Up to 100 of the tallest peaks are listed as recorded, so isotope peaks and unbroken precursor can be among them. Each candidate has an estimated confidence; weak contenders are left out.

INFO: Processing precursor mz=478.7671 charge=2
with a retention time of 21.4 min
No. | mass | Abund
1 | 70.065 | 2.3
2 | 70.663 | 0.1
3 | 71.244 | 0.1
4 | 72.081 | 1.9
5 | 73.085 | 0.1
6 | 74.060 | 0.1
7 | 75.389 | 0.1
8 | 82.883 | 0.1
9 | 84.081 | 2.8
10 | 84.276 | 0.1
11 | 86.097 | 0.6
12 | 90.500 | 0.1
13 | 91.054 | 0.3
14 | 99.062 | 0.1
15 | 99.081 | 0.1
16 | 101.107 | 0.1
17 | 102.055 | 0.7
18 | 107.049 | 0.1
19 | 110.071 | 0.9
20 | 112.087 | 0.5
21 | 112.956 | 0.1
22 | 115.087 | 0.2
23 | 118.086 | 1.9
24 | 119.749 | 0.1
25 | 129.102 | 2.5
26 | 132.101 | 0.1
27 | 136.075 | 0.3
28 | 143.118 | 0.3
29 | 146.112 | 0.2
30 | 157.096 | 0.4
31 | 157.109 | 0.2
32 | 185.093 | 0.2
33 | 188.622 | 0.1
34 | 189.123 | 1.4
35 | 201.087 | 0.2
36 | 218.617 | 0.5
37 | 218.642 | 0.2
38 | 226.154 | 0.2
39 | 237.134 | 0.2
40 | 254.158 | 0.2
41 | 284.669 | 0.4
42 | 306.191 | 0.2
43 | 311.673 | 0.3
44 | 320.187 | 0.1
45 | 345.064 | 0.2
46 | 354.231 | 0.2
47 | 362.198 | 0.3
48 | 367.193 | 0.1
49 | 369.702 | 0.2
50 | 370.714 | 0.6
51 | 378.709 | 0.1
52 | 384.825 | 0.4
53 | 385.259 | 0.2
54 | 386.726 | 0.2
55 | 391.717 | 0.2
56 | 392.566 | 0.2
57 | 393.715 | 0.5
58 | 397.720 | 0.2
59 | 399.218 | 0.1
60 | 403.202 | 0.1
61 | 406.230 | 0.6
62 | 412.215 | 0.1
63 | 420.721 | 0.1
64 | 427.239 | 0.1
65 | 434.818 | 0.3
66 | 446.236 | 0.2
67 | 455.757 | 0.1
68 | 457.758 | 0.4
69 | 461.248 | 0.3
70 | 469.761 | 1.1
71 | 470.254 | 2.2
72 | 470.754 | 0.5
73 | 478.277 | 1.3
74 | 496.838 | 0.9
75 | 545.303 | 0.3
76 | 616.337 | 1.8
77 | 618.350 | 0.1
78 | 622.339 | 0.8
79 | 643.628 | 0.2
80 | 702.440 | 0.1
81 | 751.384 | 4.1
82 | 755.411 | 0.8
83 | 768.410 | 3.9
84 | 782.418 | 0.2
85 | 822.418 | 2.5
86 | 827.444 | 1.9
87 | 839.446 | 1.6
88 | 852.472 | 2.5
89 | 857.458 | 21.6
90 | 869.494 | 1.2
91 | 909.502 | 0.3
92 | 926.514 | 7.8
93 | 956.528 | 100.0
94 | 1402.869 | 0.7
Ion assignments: 118.086 -> y1 +V, 189.123 -> y2 +A, 545.303 -> y5 +RAE, 616.337 -> y6 +A, 386.726 -> y7++ +R, 869.494 -> y8 +P, 185.093 -> b2 +SP, 284.669 -> b5++ +RAR, 320.187 -> b6++ +A, 768.410 -> b7 +E, 839.446 -> b8 +A, 755.411 -> y7-NH3, 852.472 -> y8-NH3, 622.339 -> b6-NH3, 311.673 -> b6-NH3++, 751.384 -> b7-NH3, 822.418 -> b8-NH3, 157.096 -> a2, 469.761 -> parent-H2O++, 470.254 -> parent-NH3++, 956.528 -> parent, 70.065 -> Imm-P, 72.081 -> Imm-V, 102.055 -> Imm-E, 112.087 -> Imm-R-NH3, 73.085 -> Imm-V 13C, 470.754 -> parent-NH3++ 13C
ID: SPRARAEAV (prob. 99%)
Mods: none
Chemical formula: C39H69N15O13
Monoisotopic mass: 955.5199 Da
Error: -0.3 ppm
Bonds covered: 8 of 8
Species: Homo sapiens
Stretches of unproven order: none

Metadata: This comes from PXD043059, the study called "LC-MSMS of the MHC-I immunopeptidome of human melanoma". Organism: Homo sapiens. Conditions of this sample: extract: MHC class I immunoprecipitated peptides. Undigested sample; no protease applied. Spectra from orbitrap.